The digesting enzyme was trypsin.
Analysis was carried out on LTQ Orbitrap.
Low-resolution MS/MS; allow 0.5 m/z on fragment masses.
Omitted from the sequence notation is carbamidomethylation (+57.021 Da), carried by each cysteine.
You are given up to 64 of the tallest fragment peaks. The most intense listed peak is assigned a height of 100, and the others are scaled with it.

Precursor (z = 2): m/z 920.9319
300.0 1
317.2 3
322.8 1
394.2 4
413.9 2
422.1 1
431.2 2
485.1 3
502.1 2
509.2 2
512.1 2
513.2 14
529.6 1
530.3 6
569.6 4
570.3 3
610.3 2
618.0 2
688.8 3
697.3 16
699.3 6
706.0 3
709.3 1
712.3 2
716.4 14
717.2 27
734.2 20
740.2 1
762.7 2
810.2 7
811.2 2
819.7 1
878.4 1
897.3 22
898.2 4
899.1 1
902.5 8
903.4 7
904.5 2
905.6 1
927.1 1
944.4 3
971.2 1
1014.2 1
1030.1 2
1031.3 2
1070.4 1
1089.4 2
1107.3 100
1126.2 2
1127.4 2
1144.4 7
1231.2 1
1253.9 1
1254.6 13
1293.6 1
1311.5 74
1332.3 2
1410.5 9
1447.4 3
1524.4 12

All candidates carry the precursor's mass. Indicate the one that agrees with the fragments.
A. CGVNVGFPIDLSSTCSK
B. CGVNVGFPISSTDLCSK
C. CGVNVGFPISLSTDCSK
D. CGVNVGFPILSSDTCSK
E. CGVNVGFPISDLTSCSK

C, sequence CGVNVGFPISLSTDCSK.

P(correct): 99%
Assignments: b3 at 317.2; y3 at 394.2; b4-NH3 at 413.9; y4 at 509.2; b5-NH3 at 513.2; b5 at 530.3; b6-NH3 at 570.3; y5 at 610.3; y6 at 697.3; b7-H2O at 716.4; b7-NH3 at 717.2; b7 at 734.2; y7 at 810.2; y7 isotope at 811.2; y8 at 897.3; y8 isotope at 898.2; b9 at 944.4; y10-H2O at 1089.4; y10 at 1107.3; b11-NH3 at 1127.4; b11 at 1144.4; y11 at 1254.6; y12 at 1311.5; y13 at 1410.5; b14 at 1447.4; y14 at 1524.4